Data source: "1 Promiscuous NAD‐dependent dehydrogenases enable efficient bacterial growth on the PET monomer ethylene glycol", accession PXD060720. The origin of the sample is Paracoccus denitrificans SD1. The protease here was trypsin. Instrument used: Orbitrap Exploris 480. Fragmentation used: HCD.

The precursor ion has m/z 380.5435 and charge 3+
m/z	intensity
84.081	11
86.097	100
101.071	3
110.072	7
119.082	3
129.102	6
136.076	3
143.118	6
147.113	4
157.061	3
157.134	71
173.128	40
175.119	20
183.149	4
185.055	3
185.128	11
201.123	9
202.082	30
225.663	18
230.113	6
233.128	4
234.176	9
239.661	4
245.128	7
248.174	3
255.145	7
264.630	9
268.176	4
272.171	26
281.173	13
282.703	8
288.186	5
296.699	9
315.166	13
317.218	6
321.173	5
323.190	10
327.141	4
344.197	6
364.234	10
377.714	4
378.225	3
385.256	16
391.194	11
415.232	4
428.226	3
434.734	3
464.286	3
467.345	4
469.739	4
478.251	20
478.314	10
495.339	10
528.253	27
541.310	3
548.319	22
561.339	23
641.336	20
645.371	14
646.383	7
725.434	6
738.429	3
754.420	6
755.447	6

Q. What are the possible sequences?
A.
1. AISNLLHSER (confidence 0.99)

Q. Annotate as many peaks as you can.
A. 175.119 y1 | 391.194 y3 | 528.253 y4 | 264.630 y4++ | 641.336 y5 | 321.173 y5++ | 754.420 y6 | 377.714 y6++ | 434.734 y7++ | 478.251 y8++ | 185.128 b2 | 469.739 y8-NH3++ | 157.134 a2 | 173.128 int(IS-CO) | 201.123 int(IS) | 202.082 int(SN) | 315.166 int(ISN) | 364.234 int(LLH) | 86.097 immonium L/I | 110.072 immonium H

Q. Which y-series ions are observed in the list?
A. y1, y3, y4, y5, y6, y7 and y8.

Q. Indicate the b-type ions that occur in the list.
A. b2.

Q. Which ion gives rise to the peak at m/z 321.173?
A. The peak at m/z 321.173 is assigned to y5++, which represents the last 5 residues (LHSER), charge 2+.